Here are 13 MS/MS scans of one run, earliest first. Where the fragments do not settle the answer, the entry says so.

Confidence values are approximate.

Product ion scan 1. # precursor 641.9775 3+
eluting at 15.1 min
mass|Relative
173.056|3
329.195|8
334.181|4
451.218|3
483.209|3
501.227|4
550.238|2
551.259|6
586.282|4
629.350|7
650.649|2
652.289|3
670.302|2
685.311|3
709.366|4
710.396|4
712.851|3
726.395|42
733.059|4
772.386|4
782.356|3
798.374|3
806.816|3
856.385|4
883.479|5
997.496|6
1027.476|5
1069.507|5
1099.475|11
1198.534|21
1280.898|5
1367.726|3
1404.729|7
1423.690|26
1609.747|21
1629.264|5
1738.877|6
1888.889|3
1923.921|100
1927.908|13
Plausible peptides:
- GEKGEP[+15.9949]GGAGADGVPGKDGPR, probability 0.35
- something unlisted, probability 0.65
Measured neutral mass: 1922.911 Da
Ion assignments:
329.195	y3
726.395	y7
997.496	y10
1423.690	y16
1609.747	y18
501.227	b5
856.385	b10
1099.475	b13
550.238	b13++
1198.534	b14
798.374	b18++
709.366	y7-NH3
1923.921	p
173.056	internal DG

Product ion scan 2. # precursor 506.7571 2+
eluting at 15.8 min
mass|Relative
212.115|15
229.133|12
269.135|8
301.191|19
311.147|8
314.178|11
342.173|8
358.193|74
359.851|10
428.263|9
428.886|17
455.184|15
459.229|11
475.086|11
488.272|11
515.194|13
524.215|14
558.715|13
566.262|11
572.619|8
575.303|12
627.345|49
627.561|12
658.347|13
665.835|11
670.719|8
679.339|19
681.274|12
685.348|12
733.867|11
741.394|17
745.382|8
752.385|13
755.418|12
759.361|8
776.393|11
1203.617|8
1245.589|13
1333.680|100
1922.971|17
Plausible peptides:
- GEAGAP[+15.9949]GVPGGK, probability 0.15
- GEAGAPGVP[+15.9949]GGK, probability 0.15
- something unlisted, probability 0.70
Positional isomers that this scan does not fully resolve.
Measured neutral mass: 1011.500 Da
Ion assignments for the leading candidate:
627.345	y7
314.178	y7++
755.418	y9

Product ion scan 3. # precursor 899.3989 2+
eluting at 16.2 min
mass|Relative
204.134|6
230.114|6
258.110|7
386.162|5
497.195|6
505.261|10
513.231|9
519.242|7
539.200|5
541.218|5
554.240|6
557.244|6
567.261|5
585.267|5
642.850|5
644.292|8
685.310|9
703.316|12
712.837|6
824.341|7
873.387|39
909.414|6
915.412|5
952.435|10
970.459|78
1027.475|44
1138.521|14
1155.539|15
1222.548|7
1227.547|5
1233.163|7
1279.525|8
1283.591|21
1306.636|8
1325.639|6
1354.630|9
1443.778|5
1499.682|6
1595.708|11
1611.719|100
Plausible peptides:
- GEP[+15.9949]GSAGAQGPP[+15.9949]GPSGEEGK, probability 0.70
- something unlisted, probability 0.30
Measured neutral mass: 1796.783 Da
Ion assignments:
204.134	y2
519.242	y5
703.316	y7
873.387	y9
970.459	y10
1027.475	y11
1155.539	y12
1283.591	y14
1354.630	y15
1611.719	y18
685.310	y7-H2O
952.435	y10-H2O
1138.521	y12-NH3
497.195	b6-H2O
258.110	internal P[+15.9949]GS

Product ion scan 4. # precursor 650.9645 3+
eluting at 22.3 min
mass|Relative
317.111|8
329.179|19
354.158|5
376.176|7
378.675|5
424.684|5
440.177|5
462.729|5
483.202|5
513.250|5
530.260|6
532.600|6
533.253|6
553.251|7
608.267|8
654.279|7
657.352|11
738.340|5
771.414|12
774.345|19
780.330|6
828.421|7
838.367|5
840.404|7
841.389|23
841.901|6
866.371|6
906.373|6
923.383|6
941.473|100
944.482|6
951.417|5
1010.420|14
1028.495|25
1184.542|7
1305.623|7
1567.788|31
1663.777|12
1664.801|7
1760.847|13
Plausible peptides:
- DGPP[+15.9949]GPAGNSGSP[+15.9949]GNP[+15.9949]GVAGP[+15.9949]K, probability 0.40
- something unlisted, probability 0.60
Measured neutral mass: 1949.872 Da
Ion assignments:
657.352	y7
329.179	y7++
771.414	y8
828.421	y9
941.473	y10
1028.495	y11
841.389	y19++
440.177	b5
608.267	b7
866.371	b10
923.383	b11
1010.420	b12
462.729	y10-NH3++
1663.777	y19-H2O
1760.847	y20-H2O
906.373	b11-NH3
838.367	a10

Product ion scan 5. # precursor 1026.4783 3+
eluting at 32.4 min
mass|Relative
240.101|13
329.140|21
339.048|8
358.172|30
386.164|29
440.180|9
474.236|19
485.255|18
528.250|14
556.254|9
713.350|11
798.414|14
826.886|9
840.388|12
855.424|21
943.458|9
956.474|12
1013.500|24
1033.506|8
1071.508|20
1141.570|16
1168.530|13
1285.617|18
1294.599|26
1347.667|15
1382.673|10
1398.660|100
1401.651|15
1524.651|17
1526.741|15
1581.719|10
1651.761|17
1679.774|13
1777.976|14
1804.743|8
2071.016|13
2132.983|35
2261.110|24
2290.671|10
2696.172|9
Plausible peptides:
- GP[+15.9949]SGAP[+15.9949]GPDGNKGEAGAVGAP[+15.9949]GSAGASGPGGLP[+15.9949]GER, probability 0.35
- something unlisted, probability 0.65
Measured neutral mass: 3076.413 Da
Ion assignments:
474.236	y4
798.414	y8
855.424	y9
1013.500	y11
1141.570	y13
1285.617	y15
1398.660	y16
1526.741	y18
386.164	b5
1679.774	b20
840.388	b20++
1401.651	y33-H2O++
240.101	b3-H2O
358.172	a5
440.180	internal P[+15.9949]GPDG

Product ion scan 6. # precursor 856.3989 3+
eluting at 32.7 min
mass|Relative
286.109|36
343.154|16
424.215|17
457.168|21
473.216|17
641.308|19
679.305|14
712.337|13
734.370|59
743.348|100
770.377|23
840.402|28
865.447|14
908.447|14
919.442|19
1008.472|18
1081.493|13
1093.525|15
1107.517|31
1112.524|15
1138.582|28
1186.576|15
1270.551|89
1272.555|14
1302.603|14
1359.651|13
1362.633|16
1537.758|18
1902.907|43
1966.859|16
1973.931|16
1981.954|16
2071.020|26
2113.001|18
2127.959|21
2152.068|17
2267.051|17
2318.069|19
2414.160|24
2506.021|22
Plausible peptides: no reliable match
Measured neutral mass: 2566.175 Da

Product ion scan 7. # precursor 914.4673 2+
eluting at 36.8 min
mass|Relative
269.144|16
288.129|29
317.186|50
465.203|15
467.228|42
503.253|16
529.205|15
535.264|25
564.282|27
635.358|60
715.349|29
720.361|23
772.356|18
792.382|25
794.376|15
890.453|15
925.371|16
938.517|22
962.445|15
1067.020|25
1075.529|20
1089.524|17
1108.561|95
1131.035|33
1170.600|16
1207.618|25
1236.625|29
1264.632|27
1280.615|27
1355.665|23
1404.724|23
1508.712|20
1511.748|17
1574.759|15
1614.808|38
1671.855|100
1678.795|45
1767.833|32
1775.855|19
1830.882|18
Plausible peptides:
- VGPP[+15.9949]GPAGAP[+15.9949]GPAGPIGEP[+15.9949]GK, probability 0.35
- something unlisted, probability 0.65
Measured neutral mass: 1826.920 Da
Ion assignments:
317.186	y3
503.253	y5
938.517	y10
1108.561	y12
1236.625	y14
1404.724	y16
1574.759	y18
1671.855	y19
720.361	b9
890.453	b11
1511.748	b18
467.228	internal P[+15.9949]GPAGA

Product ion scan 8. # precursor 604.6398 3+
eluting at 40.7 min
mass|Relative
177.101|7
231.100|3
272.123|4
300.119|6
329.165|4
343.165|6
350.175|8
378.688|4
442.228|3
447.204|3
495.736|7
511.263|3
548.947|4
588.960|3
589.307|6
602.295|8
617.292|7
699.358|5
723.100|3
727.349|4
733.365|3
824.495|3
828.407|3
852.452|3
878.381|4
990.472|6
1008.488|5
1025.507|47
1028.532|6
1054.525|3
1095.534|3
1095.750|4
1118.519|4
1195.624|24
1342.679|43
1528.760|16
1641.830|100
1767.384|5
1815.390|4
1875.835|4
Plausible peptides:
- GLP[+15.9949]GEFGLP[+15.9949]GPAGP[+15.9949]RGER, probability 0.20
- GLP[+15.9949]GEFGLP[+15.9949]GP[+15.9949]AGPRGER, probability 0.15
- something unlisted, probability 0.65
Positional isomers that this scan does not fully resolve.
Measured neutral mass: 1810.898 Da
Ion assignments for the leading candidate:
1025.507	y10
1195.624	y12
1342.679	y13
1528.760	y15
1641.830	y16
617.292	b6
1054.525	b11
1008.488	y10-NH3
589.307	y12-H2O++
727.349	y14-H2O++
300.119	internal P[+15.9949]GE

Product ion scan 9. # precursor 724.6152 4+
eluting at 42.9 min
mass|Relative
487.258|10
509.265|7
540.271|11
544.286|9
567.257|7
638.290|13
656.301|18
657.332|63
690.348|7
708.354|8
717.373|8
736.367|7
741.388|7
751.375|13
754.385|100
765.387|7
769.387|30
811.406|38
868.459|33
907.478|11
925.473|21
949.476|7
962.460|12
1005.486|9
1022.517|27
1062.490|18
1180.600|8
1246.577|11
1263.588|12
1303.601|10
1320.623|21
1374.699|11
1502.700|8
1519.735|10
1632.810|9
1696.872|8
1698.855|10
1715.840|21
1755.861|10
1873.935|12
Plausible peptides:
- GP[+15.9949]KGENGIVGPTGPVGAAGPSGPNGPP[+15.9949]GPAGSR, probability 0.65
- something unlisted, probability 0.35
Measured neutral mass: 2894.432 Da
Ion assignments:
487.258	y5
544.286	y6
657.332	y7
754.385	y8
811.406	y9
540.271	y12++
1263.588	y14
1320.623	y15
1519.735	y18
1715.840	y20
656.301	b7
769.387	b8
868.459	b9
925.473	b10
1022.517	b11
1180.600	b13
717.373	b16++
1632.810	b19
1873.935	b22
736.367	y8-H2O
1062.490	y12-NH3
1246.577	y14-NH3
1303.601	y15-NH3
1502.700	y18-NH3
1755.861	y21-NH3
638.290	b7-H2O
751.375	b8-H2O
907.478	b10-H2O
1005.486	b11-NH3
708.354	b16-H2O++
741.388	a8

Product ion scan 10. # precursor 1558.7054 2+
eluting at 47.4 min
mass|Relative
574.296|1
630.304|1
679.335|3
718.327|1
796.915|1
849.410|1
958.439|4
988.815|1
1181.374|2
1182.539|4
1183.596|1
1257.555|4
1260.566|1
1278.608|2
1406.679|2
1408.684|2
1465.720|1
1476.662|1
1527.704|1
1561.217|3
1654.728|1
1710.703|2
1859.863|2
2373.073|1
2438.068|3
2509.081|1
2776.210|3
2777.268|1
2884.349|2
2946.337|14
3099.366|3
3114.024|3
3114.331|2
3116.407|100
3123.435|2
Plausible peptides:
- GLP[+15.9949]GPP[+15.9949]GAP[+15.9949]GPQGFQGPP[+15.9949]GEP[+15.9949]GEP[+15.9949]GASGPM[+15.9949]GPR, probability 0.35
- something unlisted, probability 0.65
Measured neutral mass: 3115.396 Da
Ion assignments:
630.304	y6
958.439	y10
1257.555	y13
2438.068	y25
2509.081	y26
2776.210	y29
2946.337	y31
679.335	b8
849.410	b10
1278.608	b14
1406.679	b15
1859.863	b20
3116.407	p

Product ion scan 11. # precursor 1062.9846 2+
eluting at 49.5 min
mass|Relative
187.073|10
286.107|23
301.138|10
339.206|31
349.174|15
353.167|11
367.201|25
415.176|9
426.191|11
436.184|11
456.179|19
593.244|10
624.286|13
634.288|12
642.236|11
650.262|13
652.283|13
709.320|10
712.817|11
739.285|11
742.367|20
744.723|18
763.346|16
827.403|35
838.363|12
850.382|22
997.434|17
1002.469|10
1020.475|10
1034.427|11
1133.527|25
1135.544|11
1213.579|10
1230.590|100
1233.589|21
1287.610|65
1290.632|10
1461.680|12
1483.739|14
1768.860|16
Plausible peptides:
- GEP[+15.9949]GDP[+15.9949]GPVGPP[+15.9949]GLSIGDEDSK, probability 0.70
- something unlisted, probability 0.30
Measured neutral mass: 2123.955 Da
Ion assignments:
349.174	y3
593.244	y5
650.262	y6
763.346	y7
850.382	y8
1020.475	y10
1133.527	y11
1230.590	y12
1287.610	y13
1483.739	y15
742.367	y15++
827.403	y17++
187.073	b2
642.236	b7
739.285	b8
838.363	b9
1002.469	y10-H2O
1213.579	y12-NH3
367.201	internal P[+15.9949]GPV

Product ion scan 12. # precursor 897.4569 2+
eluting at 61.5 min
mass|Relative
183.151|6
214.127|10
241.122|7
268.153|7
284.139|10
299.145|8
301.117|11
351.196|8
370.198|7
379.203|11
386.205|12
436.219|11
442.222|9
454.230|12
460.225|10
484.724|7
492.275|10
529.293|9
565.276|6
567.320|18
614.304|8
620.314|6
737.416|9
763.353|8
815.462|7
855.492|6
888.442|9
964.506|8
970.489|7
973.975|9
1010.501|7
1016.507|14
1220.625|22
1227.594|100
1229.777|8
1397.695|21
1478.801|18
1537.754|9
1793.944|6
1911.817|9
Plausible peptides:
- EGPLGLP[+15.9949]GSP[+15.9949]GLGGLP[+15.9949]GDR, probability 0.40
- something unlisted, probability 0.60
Measured neutral mass: 1792.899 Da
Ion assignments:
970.489	y10
1227.594	y13
614.304	y13++
1397.695	y15
454.230	b5
567.320	b6
379.203	b4-H2O
436.219	b5-H2O
888.442	p-H2O++

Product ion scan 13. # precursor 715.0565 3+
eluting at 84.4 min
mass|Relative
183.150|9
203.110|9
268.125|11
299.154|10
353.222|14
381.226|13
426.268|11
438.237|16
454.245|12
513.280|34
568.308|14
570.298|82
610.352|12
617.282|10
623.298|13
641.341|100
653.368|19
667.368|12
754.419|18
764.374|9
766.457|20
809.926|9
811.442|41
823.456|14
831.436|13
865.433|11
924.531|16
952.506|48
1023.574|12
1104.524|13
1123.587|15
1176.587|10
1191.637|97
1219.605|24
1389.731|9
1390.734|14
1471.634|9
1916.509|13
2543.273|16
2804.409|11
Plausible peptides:
- GLP[+15.9949]GIAGALGEP[+15.9949]GPLGIAGPP[+15.9949]GAR, probability 0.35
- something unlisted, probability 0.65
Measured neutral mass: 2142.148 Da
Ion assignments:
513.280	y5
570.298	y6
641.341	y7
754.419	y8
811.442	y9
924.531	y10
1191.637	y13
809.926	y18++
653.368	b8
766.457	b9
823.456	b10
952.506	b11
1389.731	b16
454.245	y10-NH3++
438.237	internal P[+15.9949]GPLG
1390.734	b16 isotope

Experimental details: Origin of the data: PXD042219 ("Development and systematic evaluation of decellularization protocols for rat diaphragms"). Sample from Rattus norvegicus. The study compares decellularization protocols for rat diaphragms using 1% or 0.1% sodium dodecyl sulfate or 4% sodium deoxycholate, applied by orbital shaking or retrograde perfusion through the vena cava. Decellularized matrices were assessed by DNA quantification, biomechanics, histology, electron microscopy and proteomics. Protein digestion was performed with trypsin. Spectrometer: impact II.